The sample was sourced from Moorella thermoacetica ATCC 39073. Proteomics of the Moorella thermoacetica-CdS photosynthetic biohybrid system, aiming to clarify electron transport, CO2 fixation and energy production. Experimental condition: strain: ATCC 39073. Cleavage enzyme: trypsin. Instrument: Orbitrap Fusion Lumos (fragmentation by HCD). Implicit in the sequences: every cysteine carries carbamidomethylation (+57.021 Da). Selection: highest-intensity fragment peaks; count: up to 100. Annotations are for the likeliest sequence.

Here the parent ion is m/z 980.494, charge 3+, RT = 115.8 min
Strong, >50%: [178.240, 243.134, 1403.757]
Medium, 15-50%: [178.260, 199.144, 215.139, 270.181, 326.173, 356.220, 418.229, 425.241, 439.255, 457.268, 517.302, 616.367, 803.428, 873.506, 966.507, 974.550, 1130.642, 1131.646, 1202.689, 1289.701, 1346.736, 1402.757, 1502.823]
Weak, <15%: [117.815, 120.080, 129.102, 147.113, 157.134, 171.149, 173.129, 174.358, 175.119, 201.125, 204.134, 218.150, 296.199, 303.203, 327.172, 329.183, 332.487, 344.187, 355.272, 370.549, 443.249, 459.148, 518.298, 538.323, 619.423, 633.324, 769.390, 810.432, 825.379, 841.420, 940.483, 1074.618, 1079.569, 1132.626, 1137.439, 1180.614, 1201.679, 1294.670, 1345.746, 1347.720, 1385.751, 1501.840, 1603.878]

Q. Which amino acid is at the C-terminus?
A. The residue is lysine (K).

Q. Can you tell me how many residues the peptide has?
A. Number of residues: 29.

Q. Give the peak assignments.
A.
y1 +K 147.113
y2 +G 204.134
y3 +V 303.203
y5 +NT 518.298
y6 +D 633.324
y8 +GL 803.428
y9 +Y 966.507
y10 +L 1079.569
y11 +T 1180.614
y12 +N 1294.670
b2 +VV 199.144
b3 +A 270.181
b10 841.420
b11 +V 940.483
y1-H2O 129.102
a2 171.149
int(TVQ) 329.183
immonium F 120.080

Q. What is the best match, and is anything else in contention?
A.
1. VVAIGDGGGDVTFTVQENTLYGLDNTVGK (confident, 99%)
Likely interfering peptide: IELTVGGSAGVTGTVVVAEAK, charge 2, m/z 979.55; its peaks: y2 218.150, b2 243.134, b3 356.220, y4 418.229, b4 457.268, y5 517.302, y6 616.367, y9 873.506, y10 974.550, y12 1130.642, y13 1201.679, y16 1402.757